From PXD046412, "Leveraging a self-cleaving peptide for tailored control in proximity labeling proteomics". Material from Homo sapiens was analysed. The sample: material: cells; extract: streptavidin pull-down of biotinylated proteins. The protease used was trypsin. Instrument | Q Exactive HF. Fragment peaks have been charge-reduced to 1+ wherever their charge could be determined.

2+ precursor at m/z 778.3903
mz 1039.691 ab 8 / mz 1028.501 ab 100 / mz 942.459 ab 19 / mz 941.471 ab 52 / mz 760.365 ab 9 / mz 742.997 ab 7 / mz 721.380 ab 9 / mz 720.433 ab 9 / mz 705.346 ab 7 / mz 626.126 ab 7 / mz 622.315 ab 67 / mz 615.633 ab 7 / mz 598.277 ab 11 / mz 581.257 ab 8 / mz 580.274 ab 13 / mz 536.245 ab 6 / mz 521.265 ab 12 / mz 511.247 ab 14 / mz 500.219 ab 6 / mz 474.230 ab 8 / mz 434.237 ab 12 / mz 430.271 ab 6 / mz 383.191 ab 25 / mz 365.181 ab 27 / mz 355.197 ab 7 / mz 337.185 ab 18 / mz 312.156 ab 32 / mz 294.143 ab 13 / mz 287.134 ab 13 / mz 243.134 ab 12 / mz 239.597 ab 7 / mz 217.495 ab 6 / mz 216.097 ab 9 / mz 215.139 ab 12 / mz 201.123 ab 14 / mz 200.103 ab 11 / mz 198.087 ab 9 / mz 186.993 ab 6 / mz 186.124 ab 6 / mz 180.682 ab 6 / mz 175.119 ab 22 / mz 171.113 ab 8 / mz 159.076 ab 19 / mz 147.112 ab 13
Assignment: QLSAQSYGVTSSTAR
Reliability: secure
Other possibilities: none
Explained intensity: 63%; Cleavages seen: 7 of 14; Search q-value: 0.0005; From protein: Nuclear pore complex protein Nup153 (NUP153, P49790); Neutral mass: 1554.766 Da
Peak identities:
mz 1039.691 ab 8 label unassigned / mz 1028.501 ab 100 label y10 / mz 942.459 ab 19 label unassigned / mz 941.471 ab 52 label y9 / mz 760.365 ab 9 label b7-H2O / mz 742.997 ab 7 label unassigned / mz 721.380 ab 9 label y7 / mz 720.433 ab 9 label unassigned / mz 705.346 ab 7 label unassigned / mz 626.126 ab 7 label unassigned / mz 622.315 ab 67 label y6 / mz 615.633 ab 7 label unassigned / mz 598.277 ab 11 label b6-NH3 / mz 581.257 ab 8 label unassigned / mz 580.274 ab 13 label unassigned / mz 536.245 ab 6 label unassigned / mz 521.265 ab 12 label y5 / mz 511.247 ab 14 label b5-NH3 / mz 500.219 ab 6 label unassigned / mz 474.230 ab 8 label unassigned / mz 434.237 ab 12 label y4 / mz 430.271 ab 6 label unassigned / mz 383.191 ab 25 label b4-NH3 / mz 365.181 ab 27 label unassigned / mz 355.197 ab 7 label unassigned / mz 337.185 ab 18 label unassigned / mz 312.156 ab 32 label b3-NH3 / mz 294.143 ab 13 label unassigned / mz 287.134 ab 13 label int. SAQ / mz 243.134 ab 12 label unassigned / mz 239.597 ab 7 label unassigned / mz 217.495 ab 6 label unassigned / mz 216.097 ab 9 label int. QS / mz 215.139 ab 12 label unassigned / mz 201.123 ab 14 label int. LS / mz 200.103 ab 11 label int. AQ / mz 198.087 ab 9 label int. QS-H2O / mz 186.993 ab 6 label unassigned / mz 186.124 ab 6 label unassigned / mz 180.682 ab 6 label unassigned / mz 175.119 ab 22 label y1 / mz 171.113 ab 8 label unassigned / mz 159.076 ab 19 label int. SA / mz 147.112 ab 13 label unassigned